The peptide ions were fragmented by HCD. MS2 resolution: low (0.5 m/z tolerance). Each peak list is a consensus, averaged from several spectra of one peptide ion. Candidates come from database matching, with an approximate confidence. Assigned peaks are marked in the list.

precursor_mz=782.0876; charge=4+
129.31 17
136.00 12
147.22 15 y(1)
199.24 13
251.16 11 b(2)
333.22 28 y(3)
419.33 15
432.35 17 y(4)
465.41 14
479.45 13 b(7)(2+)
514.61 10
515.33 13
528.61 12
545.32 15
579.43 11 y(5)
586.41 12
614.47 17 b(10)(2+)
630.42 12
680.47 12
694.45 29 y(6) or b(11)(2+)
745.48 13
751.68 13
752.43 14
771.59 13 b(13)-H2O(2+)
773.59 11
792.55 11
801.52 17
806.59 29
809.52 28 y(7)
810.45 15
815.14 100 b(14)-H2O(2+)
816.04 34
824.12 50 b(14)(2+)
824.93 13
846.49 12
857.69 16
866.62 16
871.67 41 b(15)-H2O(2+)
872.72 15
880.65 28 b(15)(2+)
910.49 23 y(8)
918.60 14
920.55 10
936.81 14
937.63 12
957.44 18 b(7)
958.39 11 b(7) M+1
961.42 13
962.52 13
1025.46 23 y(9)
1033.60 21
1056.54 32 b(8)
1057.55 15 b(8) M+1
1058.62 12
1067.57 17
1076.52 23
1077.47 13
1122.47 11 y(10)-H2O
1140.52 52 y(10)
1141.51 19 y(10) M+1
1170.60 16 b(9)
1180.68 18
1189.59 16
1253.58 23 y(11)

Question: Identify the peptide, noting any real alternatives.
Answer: LHFHDC(+57.02)FVNGC(+57.02)DGSILLDDTDDM(+15.99)VGEK, probability 99%

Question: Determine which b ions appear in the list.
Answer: b2, b7, b8, b9, b10, b14 and b15.

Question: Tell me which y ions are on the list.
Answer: y1, y3, y4, y5, y7, y8, y9, y10 and y11.

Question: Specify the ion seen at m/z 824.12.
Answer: It is b(14)(2+) at m/z 824.12: the first 14 residues (LHFHDCFVNGCDGS), charge 2+.